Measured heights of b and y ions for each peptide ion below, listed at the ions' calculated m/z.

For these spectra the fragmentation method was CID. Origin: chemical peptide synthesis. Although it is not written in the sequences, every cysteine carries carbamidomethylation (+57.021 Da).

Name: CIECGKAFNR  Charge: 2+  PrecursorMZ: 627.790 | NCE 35
274.122 26 b2+
289.162 10 y2+
318.185 1 y5++
346.696 2 y6++
403.165 25 b3+
426.711 27 y7++
436.230 29 y3+
483.712 6 b8++
491.232 25 y8++
507.267 68 y4+
547.774 21 y9++
563.195 11 b4+
620.217 4 b5+
635.362 10 y5+
692.384 47 y6+
748.312 8 b6+
819.349 13 b7+
852.414 79 y7+
966.417 11 b8+
981.457 100 y8+
1080.460 7 b9+
1094.541 1 y9+

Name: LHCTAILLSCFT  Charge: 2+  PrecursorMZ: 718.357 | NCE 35
251.150 2 b2+
267.134 9 y2+
405.221 2 b7++
411.181 1 b3+
427.165 11 y3+
461.763 7 b8++
505.279 3 b9++
512.229 9 b4+
514.197 34 y4+
583.266 8 b5+
585.294 6 b10++
627.281 30 y5+
658.828 23 b11++
661.815 3 y11++
696.350 58 b6+
740.365 32 y6+
809.434 47 b7+
853.449 11 y7+
922.518 100 b8+
924.486 3 y8+
1009.550 20 b9+
1025.534 2 y9+
1169.581 11 b10+
1185.564 1 y10+
1316.649 1 b11+
1322.623 1 y11+

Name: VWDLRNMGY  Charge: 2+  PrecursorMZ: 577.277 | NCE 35
182.081 8 y1+
239.103 16 y2+
286.155 32 b2+
335.687 1 b5++
370.143 3 y3+
377.189 1 y6++
392.709 1 b6++
401.182 17 b3+
434.703 1 y7++
458.229 3 b7++
484.186 4 y4+
486.740 18 b8++
514.266 4 b4+
527.742 16 y8++
640.287 17 y5+
670.367 8 b5+
753.371 19 y6+
784.410 7 b6+
868.398 100 y7+
915.451 31 b7+
972.472 20 b8+
1054.477 5 y8+

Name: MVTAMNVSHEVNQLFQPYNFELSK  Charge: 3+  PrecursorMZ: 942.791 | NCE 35
312.174 1 y5++
332.164 1 b3+
347.229 1 y3+
369.195 2 y6++
403.201 1 b4+
450.727 1 y7++
476.271 2 y4+
486.225 1 b9++
499.253 7 y8++
534.241 3 b5+
563.282 4 y9++
600.281 2 b11++
623.340 4 y5+
648.284 1 b6+
657.302 2 b12++
693.359 2 y11++
721.332 18 b13++
737.383 8 y6+
747.353 4 b7+
777.874 45 b14++
814.409 4 y13++
834.385 5 b8+
851.408 55 b15++
900.446 6 y7+
915.437 85 b16++
928.465 4 y15++
963.964 3 b17++
971.444 1 b9+
997.499 100 y8+
1040.510 4 y17++
1045.495 2 b18++
1100.486 2 b10+
1125.557 33 y9+
1147.066 2 y19++
1176.051 7 b20++
1199.555 11 b11+
1240.572 7 b21++
1272.626 20 y10+
1297.114 4 b22++
1313.598 2 b12+
1348.163 3 y23++
1385.710 4 y11+
1441.656 7 b13+
1513.769 1 y12+
1554.740 6 b14+
1701.809 5 b15+
1829.867 3 b16+

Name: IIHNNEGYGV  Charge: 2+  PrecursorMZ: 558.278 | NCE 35
175.108 20 y2+
227.175 2 b2+
338.171 12 y3+
361.185 1 b6++
364.234 5 b3+
389.696 1 b7++
395.193 7 y4+
445.194 1 y8++
471.227 17 b8++
478.277 3 b4+
499.738 44 b9++
524.235 5 y5+
592.320 7 b5+
638.278 2 y6+
721.363 18 b6+
752.321 4 y7+
778.384 22 b7+
889.380 5 y8+
941.448 100 b8+
998.469 18 b9+
1002.464 1 y9+